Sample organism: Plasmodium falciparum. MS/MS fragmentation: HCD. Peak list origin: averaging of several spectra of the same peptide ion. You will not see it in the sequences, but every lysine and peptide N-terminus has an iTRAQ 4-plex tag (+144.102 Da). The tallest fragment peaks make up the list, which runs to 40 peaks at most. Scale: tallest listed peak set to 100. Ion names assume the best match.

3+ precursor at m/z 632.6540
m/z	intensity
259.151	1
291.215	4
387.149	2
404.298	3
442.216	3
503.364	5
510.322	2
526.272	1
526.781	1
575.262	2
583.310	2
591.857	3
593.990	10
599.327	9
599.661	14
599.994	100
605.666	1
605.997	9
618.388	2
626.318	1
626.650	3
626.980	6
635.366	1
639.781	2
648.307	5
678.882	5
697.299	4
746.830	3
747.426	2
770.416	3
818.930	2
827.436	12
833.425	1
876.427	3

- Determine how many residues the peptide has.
  Residues: 12.

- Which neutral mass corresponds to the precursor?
  Neutral mass: 1894.940 Da; formula: (m/z − 1.00728) × 3.

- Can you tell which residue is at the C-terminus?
  Lysine (K)

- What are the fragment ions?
  y1+ +K at 291.215; y2+ +I at 404.298; y3+ +V at 503.364; y4+ +D at 618.388; y5+ +E at 747.426; y6++ +K at 510.322; y7++ +Y at 591.857; y8++ +S at 635.366; y9++ +S at 678.882; b1+ +N at 259.151; b7++ at 575.262; b8++ +E at 639.781; b9++ +D at 697.299; b10++ +V at 746.830; y11-H3PO4++ at 770.416; b3-H3PO4+ at 442.216; b7-H3PO4++ at 526.272; b9-H3PO4++ at 648.307; precursor-H3PO4+++ at 599.994; precursor-H2O+++ at 626.650; precursor-NH3+++ at 626.980; b7-H3PO4++ isotope at 526.781

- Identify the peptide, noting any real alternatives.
  NNS(ph)SSYKEDVIK, probable, 85%; or NNSS(ph)SYKEDVIK, outside chance, 10%

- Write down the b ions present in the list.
  b1, b7, b8, b9 and b10.

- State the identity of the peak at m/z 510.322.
  m/z 510.322 is assigned as y6++, that is, the last 6 residues (KEDVIK), charge 2+.

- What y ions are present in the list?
  y1, y2, y3, y4, y5, y6, y7, y8 and y9.